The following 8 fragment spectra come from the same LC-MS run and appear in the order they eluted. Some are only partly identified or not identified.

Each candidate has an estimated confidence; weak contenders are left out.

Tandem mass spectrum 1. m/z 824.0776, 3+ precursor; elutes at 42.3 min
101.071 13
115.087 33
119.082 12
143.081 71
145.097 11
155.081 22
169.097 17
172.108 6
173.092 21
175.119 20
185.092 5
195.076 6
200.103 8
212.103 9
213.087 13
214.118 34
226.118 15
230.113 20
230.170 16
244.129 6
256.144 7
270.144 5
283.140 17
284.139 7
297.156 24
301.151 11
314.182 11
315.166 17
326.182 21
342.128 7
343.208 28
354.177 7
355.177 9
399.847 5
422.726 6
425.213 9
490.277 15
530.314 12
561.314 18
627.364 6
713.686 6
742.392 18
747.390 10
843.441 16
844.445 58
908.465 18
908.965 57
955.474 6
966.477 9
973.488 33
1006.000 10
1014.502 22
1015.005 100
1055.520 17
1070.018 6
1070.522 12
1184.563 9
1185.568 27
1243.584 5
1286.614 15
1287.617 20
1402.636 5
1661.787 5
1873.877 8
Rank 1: AAATQPDGK(tmt)DTPDEPWAFPAR
Assignment confidence: 99%
Peak labels: imm(Q) at 101.071; a(2) at 115.087; b(2) at 143.081; AT-CO internal at 145.097; AT-H2O internal at 155.081; PA internal at 169.097; y(3)²⁺ at 172.108; AT internal at 173.092; y(1) at 175.119; PD-CO internal at 185.092; TQ-H2O internal at 212.103; PD internal at 213.087; b(3) at 214.118; QP internal at 226.118; TQ internal at 230.113; intact tag at 230.170; AAT internal at 244.129; PW-CO internal at 256.144; ATQ-H2O internal at 283.140; PW internal at 284.139; b(4)-H2O at 297.156; ATQ internal at 301.151; b(4) at 315.166; y(3)-NH3 at 326.182; PDE internal at 342.128; y(3) at 343.208; PWA internal at 355.177; y(7)²⁺ at 422.726; b(5)-H2O at 425.213; y(4) at 490.277; DGK(tmt) internal at 530.314; y(5) at 561.314; PDGK(tmt) internal at 627.364; PDGK(tmt)D internal at 742.392; y(6) at 747.390; PDGK(tmt)DT internal at 843.441; y(7) at 844.445; y(14)²⁺ at 908.465; y(8) at 973.488; y(16)-NH3²⁺ at 1006.000; y(16)²⁺ at 1014.502; y(17)-NH3²⁺ at 1070.018; y(17)-NH3²⁺+i at 1070.522; y(10) at 1185.568; y(11) at 1286.614; y(11)+i at 1287.617

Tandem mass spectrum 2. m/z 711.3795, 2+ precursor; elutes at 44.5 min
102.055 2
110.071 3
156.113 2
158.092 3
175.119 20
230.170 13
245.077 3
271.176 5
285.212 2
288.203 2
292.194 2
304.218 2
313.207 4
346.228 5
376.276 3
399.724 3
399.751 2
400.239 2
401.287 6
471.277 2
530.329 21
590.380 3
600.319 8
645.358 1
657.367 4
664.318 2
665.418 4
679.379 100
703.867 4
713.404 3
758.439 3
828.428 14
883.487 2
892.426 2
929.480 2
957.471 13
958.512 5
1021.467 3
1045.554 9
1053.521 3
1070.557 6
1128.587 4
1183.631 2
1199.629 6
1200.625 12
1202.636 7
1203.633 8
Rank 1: (tmt)-M(ox)SAEIN(deam)EIIR
Assignment confidence: 99%
Peak labels: imm(E) at 102.055; y(1)-NH3 at 158.092; y(1) at 175.119; intact tag at 230.170; y(2)-NH3 at 271.176; y(2) at 288.203; b(2)-CH4SO at 400.239; y(3) at 401.287; b(3)-CH4SO at 471.277; y(4) at 530.329; b(4)-CH4SO at 600.319; y(5) at 645.358; b(4) at 664.318; p-CH4SO²⁺ at 679.379; b(5)-CH4SO at 713.404; y(6) at 758.439; b(6)-CH4SO at 828.428; b(6) at 892.426; b(7)-CH4SO at 957.471; y(8) at 958.512; b(7) at 1021.467; y(9) at 1045.554; b(8)-CH4SO at 1070.557

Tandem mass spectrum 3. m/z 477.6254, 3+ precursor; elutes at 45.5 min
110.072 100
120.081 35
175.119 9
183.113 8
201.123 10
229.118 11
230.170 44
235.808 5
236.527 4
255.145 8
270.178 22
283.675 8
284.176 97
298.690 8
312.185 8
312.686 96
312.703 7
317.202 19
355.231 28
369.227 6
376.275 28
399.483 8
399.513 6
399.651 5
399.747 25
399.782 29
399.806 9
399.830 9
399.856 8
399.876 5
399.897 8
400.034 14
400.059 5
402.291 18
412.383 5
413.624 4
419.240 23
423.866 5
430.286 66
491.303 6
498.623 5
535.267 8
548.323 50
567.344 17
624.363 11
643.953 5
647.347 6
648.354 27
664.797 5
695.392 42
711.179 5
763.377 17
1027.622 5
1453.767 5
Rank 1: (tmt)-SIHGTEVTK(tmt) with an M+1 precursor
Assignment confidence: 70%
Peak labels: imm(H) at 110.072; VT-H2O internal at 183.113; VT internal at 201.123; EV internal at 229.118; intact tag at 230.170; b(3)²⁺ at 284.176; b(4)²⁺ at 312.686; b(1) at 317.202; y(1) at 376.275; a(2) at 402.291; b(2) at 430.286; y(8)-H2O²⁺ at 548.323; b(3) at 567.344; b(4) at 624.363

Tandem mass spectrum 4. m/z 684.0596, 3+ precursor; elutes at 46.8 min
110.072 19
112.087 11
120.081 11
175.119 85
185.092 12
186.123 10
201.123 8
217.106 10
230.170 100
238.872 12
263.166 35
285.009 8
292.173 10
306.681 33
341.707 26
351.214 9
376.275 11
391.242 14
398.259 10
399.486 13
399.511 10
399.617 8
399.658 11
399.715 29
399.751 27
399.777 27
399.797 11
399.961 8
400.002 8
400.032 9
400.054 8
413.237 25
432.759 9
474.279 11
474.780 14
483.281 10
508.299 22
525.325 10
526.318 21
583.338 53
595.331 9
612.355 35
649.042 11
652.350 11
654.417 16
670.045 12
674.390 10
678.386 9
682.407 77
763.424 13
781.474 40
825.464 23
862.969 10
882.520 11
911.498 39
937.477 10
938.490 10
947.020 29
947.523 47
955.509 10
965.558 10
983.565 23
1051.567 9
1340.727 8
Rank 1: (tmt)-PAQGVVTTLENVSPPRR
Assignment confidence: 99%
Peak labels: imm(R-NH3) at 112.087; y(1) at 175.119; SP internal at 185.092; VT internal at 201.123; intact tag at 230.170; y(4)²⁺ at 263.166; y(5)²⁺ at 306.681; PPR internal at 351.214; b(2) at 398.259; y(7)²⁺ at 413.237; y(4) at 525.325; b(3) at 526.318; b(4) at 583.338; y(5)-NH3 at 595.331; y(5) at 612.355; p-NH3³⁺ at 678.386; b(5) at 682.407; b(6) at 781.474; y(7) at 825.464; b(7) at 882.520; y(8)-NH3 at 937.477; b(8)-H2O at 965.558; b(8) at 983.565

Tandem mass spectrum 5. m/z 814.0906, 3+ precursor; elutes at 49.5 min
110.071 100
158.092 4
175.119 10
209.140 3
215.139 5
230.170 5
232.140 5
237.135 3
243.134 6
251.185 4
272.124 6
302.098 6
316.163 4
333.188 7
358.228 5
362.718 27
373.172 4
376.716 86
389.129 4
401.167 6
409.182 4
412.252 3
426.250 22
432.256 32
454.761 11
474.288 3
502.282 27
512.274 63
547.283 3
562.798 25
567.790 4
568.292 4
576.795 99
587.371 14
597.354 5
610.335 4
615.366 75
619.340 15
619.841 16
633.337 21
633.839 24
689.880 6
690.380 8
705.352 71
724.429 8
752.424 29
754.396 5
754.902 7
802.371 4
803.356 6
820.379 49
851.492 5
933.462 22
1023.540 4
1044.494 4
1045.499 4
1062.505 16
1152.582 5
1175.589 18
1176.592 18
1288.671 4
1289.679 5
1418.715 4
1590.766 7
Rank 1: (tmt)-QGSLHVGDEILEIN(deam)GTDVTGR
Assignment confidence: 99%
Peak labels: imm(H) at 110.071; y(1)-NH3 at 158.092; y(1) at 175.119; HV-CO internal at 209.140; EI-CO internal at 215.139; intact tag at 230.170; y(2) at 232.140; HV internal at 237.135; EI internal at 243.134; VGD internal at 272.124; GDE internal at 302.098; y(3)-NH3 at 316.163; y(3) at 333.188; b(1) at 358.228; GTDV internal at 373.172; b(5)²⁺ at 376.716; N(deam)GTD internal at 389.129; VGDE internal at 401.167; HVGD internal at 409.182; b(6)²⁺ at 426.250; y(4) at 432.256; b(7)²⁺ at 454.761; a(3) at 474.288; b(3) at 502.282; b(8)²⁺ at 512.274; y(5) at 547.283; b(9)-H2O²⁺ at 567.790; b(9)-H2O²⁺+i at 568.292; b(9)²⁺ at 576.795; a(4) at 587.371; b(4)-H2O at 597.354; b(4) at 615.366; b(10)²⁺ at 633.337; b(10)²⁺+i at 633.839; b(11)²⁺ at 689.880; b(11)²⁺+i at 690.380; y(7) at 705.352; a(5) at 724.429; b(5) at 752.424; b(12)²⁺ at 754.396; b(12)²⁺+i at 754.902; y(8)-H2O at 802.371; y(8)-NH3 at 803.356; y(8) at 820.379; b(6) at 851.492; y(9) at 933.462; b(8) at 1023.540; y(10)-H2O at 1044.494; y(10)-H2O+i at 1045.499; y(10) at 1062.505; b(9) at 1152.582; y(11) at 1175.589; y(11)+i at 1176.592; y(12) at 1288.671; y(12)+i at 1289.679

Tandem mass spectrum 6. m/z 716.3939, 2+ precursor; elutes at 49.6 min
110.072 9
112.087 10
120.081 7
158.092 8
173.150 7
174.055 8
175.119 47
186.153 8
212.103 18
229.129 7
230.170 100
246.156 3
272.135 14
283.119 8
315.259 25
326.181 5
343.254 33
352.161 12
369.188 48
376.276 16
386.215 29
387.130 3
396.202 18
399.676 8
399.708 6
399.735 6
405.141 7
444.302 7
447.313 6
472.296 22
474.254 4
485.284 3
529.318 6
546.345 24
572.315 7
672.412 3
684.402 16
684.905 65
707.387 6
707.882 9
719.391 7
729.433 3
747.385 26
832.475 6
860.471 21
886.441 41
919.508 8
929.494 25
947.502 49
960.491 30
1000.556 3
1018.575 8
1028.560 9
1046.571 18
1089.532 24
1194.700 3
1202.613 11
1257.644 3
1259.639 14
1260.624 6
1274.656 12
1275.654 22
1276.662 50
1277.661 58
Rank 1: (tmt)-IEGW(diox)LSVPNR
Assignment confidence: 90%
Peak labels: imm(R-NH3) at 112.087; y(1)-NH3 at 158.092; y(1) at 175.119; PN internal at 212.103; intact tag at 230.170; y(2)-NH3 at 272.135; a(1) at 315.259; b(1) at 343.254; y(3)-NH3 at 369.188; y(3) at 386.215; EGW(diox)-H2O internal at 387.130; EGW(diox) internal at 405.141; a(2) at 444.302; b(2) at 472.296; y(4) at 485.284; b(3) at 529.318; y(5) at 572.315; p-H2O²⁺ at 707.387; p-NH3²⁺ at 707.882; a(4) at 719.391; b(4) at 747.385; a(5) at 832.475; b(5) at 860.471; y(7)-NH3 at 886.441; a(6) at 919.508; b(6)-H2O at 929.494; b(6) at 947.502; y(8) at 960.491; a(7) at 1018.575; b(7)-H2O at 1028.560; b(7) at 1046.571; y(9) at 1089.532

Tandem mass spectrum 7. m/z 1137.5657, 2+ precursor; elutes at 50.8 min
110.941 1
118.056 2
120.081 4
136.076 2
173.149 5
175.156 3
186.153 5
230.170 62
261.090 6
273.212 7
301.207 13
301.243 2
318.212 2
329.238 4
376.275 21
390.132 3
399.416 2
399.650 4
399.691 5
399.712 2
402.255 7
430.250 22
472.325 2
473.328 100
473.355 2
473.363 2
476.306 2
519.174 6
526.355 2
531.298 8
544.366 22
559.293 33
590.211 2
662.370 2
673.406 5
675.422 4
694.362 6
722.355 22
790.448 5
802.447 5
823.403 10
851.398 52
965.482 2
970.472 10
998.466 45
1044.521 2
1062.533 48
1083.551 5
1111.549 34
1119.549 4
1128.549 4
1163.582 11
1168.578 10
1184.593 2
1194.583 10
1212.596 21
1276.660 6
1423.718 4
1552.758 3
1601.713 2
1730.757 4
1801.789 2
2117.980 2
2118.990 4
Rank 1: (tmt)-AEEYEFLTPM(diox)EEAPK(tmt)
Assignment confidence: 90%
Peak labels: imm(F) at 120.081; imm(Y) at 136.076; intact tag at 230.170; PM(diox) internal at 261.090; a(1) at 273.212; b(1) at 301.207; y(1) at 376.275; PM(diox)E internal at 390.132; a(2) at 402.255; b(2) at 430.250; y(2) at 473.328; PM(diox)EE internal at 519.174; y(3)-H2O at 526.355; a(3) at 531.298; y(3) at 544.366; b(3) at 559.293; PM(diox)EEA internal at 590.211; y(4) at 673.406; a(4) at 694.362; b(4) at 722.355; y(5) at 802.447; a(5) at 823.403; b(5) at 851.398; y(6) at 965.482; a(6) at 970.472; b(6) at 998.466; y(7)-H2O at 1044.521; y(7) at 1062.533; a(7) at 1083.551; b(7) at 1111.549; p-H2O²⁺ at 1128.549; y(8) at 1163.582; b(8)-H2O at 1194.583; b(8) at 1212.596; y(9) at 1276.660; y(10) at 1423.718; b(11) at 1601.713; b(12) at 1730.757; b(13) at 1801.789

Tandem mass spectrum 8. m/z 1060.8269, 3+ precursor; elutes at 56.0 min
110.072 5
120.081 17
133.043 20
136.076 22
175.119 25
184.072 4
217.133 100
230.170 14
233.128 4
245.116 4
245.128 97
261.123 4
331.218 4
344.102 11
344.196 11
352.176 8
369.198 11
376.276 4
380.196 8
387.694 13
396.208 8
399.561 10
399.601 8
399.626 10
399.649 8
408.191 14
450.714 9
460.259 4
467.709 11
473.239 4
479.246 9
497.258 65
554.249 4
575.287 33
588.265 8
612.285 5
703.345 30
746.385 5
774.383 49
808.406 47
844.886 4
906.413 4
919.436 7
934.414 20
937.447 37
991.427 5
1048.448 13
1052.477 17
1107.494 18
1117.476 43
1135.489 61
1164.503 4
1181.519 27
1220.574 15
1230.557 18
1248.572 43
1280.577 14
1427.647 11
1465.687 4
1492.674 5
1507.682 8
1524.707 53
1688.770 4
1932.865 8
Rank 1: (tmt)-TEDQAC(cam)GGSLPFYPFVEDEPVDQGHR with an M+1 precursor
Assignment confidence: 99%
Peak labels: imm(H) at 110.072; imm(F) at 120.081; imm(C(cam)) at 133.043; imm(Y) at 136.076; y(1) at 175.119; PF-CO internal at 217.133; intact tag at 230.170; YP-CO internal at 233.128; PF internal at 245.128; YP internal at 261.123; b(1) at 331.218; PFV internal at 344.196; y(3)-NH3 at 352.176; y(3) at 369.198; PFY internal at 408.191; b(2) at 460.259; PFVE internal at 473.239; y(4)-H2O at 479.246; y(4) at 497.258; b(3) at 575.287; PFVED internal at 588.265; y(5) at 612.285; b(4) at 703.345; a(5) at 746.385; b(5) at 774.383; y(7) at 808.406; a(6) at 906.413; y(8)-H2O at 919.436; b(6) at 934.414; y(8) at 937.447; b(7) at 991.427; b(8) at 1048.448; y(9) at 1052.477; a(9) at 1107.494; b(9)-H2O at 1117.476; b(9) at 1135.489; y(10) at 1181.519; a(10) at 1220.574; b(10)-H2O at 1230.557; b(10) at 1248.572; y(11) at 1280.577; y(12) at 1427.647; y(13)-NH3 at 1507.682; y(13) at 1524.707

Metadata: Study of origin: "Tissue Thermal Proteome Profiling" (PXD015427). The sample was prepared from Rattus norvegicus. Thermal proteome profiling is applied to tissues from animals dosed with the histone deacetylase inhibitor panobinostat, and to whole blood, to map proteome-wide thermal stability and organ-specific target and off-target engagement. Samples heated across a temperature range are multiplexed with TMT10 labels, so each run holds several temperature points. Heated tissue or blood lysates processed with modified SP3, trypsin digestion, TMT10 labelling; shotgun LC-MS/MS on Q Exactive and Orbitrap Fusion Lumos. Protease for the digest: trypsin. Fragmentation was done with HCD.